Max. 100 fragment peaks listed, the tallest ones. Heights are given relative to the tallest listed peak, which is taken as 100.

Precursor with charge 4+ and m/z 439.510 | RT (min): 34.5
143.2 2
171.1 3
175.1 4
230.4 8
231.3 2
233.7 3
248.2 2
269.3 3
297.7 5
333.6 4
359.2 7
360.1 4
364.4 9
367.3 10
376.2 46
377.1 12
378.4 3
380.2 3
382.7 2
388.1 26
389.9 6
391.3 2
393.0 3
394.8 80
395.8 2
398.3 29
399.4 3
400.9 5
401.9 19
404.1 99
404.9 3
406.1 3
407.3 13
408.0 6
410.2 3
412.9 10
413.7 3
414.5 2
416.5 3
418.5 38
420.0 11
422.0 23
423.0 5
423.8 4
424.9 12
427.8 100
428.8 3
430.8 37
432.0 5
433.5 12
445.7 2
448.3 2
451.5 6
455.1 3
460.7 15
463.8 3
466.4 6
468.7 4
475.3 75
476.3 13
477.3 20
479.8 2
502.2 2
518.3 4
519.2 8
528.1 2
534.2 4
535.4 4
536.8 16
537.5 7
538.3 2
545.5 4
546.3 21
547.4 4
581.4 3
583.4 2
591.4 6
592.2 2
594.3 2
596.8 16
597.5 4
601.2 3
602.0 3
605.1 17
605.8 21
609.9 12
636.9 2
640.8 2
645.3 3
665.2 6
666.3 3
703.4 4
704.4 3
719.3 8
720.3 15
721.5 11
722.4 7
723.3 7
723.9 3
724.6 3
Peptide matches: {"(tmt)-HVAGAHVGNHAVK(tmt)": 0.99}
Formula: C72[13C]8H129N23[15N]2O19 | Calculated monoisotopic mass: 1754.0106 Da | Explained intensity: 51% | Cleavages seen: 10 of 12 | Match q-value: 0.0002 | From protein: Cathepsin B5 cysteine protease (PAPYR_2296, A0ABQ8UQ22) | Precursor neutral mass: 1754.011 Da | Residues whose order the peaks leave open: V7-N9
Labelled peaks: 364.4 [y8^3+], 367.3 [b1], 376.2 [y1], 377.1 [y1 M+1], 388.1 [y9^3+], 401.9 [b6^2+], 404.1 [b10^3+], 427.8 [y6^2+ or b11^3+], 430.8 [y11^3+], 460.7 [b12^3+], 475.3 [y2], 476.3 [y2 M+1], 477.3 [y7^2+], 536.8 [b9^2+], 546.3 [y3], 547.4 [y3 M+1], 594.3 [b4], 605.8 [b10^2+], 609.9 [y10^2+]

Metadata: Sample origin: Paratrimastix pyriformis. Sample details: material: cells; tmt channels: differential centrifugation subcellular fractions (LOPIT). Digestion: trypsin. Instrument used: Orbitrap Fusion. Fragmentation used: CID. Fragment masses are of low resolution, good to about 0.5 m/z.